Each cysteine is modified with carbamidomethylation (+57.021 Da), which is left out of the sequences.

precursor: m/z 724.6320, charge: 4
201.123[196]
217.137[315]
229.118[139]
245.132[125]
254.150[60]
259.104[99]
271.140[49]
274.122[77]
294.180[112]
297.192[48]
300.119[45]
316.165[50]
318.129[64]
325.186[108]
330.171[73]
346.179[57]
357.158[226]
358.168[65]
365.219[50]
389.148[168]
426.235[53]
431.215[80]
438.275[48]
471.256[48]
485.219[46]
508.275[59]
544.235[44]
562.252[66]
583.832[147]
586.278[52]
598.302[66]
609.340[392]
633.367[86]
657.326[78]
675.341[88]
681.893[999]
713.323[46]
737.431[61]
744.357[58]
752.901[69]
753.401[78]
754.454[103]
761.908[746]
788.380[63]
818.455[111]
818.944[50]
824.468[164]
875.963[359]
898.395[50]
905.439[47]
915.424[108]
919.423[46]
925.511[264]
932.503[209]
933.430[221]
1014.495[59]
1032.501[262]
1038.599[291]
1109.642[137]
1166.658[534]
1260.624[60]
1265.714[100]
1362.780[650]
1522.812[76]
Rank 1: LMTSELSGNVIDICPVGALTSKPFAFK
Chance of being right: 0.99
Other possibilities: none
PTMs: only the fixed ones
Chemical formula: C130H211N31O39S2
Precursor error: +2.3 ppm
Bond coverage: 20 of 26
Measured neutral mass: 2894.499 Da
Order not shown by the fragments: L1-M2, S4-E5, S7-N9, P23-F24, F26-K27
Fragment matches: y13++ (681.893) | y14++ (761.908) | y13 (1362.780) | y11 (1166.658) | y5 (609.340) | y16++ (875.963) | a2 (217.137) | y9 (1038.599) | y8 (925.511) | b10 (1032.501) | internal CPV (357.158) | b9 (933.430) | y17++ (932.503) | internal LS (201.123) | internal DIC (389.148) | y7 (824.468) | y11++ (583.832) | internal ID (229.118) | y10 (1109.642) | b2 (245.132) | y2 (294.180) | y15++ (818.455) | b9-H2O (915.424) | internal PVGA (325.186) | y12 (1265.714) | internal SGN (259.104) | b6 (675.341) | y12++ (633.367) | internal TSEL (431.215) | b6-H2O (657.326) | y14-NH3++ (753.401) | internal IC (274.122) | y14 (1522.812) | internal SEL (330.171) | y14-H2O++ (752.901) | b5 (562.252) | internal SGNV (358.168) | internal TSE (318.129) | y6 (737.431) | internal PVG (254.150) | b12 (1260.624) | b10-H2O (1014.495) | y14+++ (508.275) | b7-H2O (744.357) | b3 (346.179) | y3 (365.219) | y15++ isotope (818.944) | internal PFA (316.165) | internal GNV (271.140) | internal PVGAL (438.275) | a9 (905.439) | internal TSE-H2O (300.119)

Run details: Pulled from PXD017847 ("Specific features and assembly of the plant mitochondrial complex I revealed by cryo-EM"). Sample: Brassica oleracea var. botrytis. The instrument used was Q Exactive.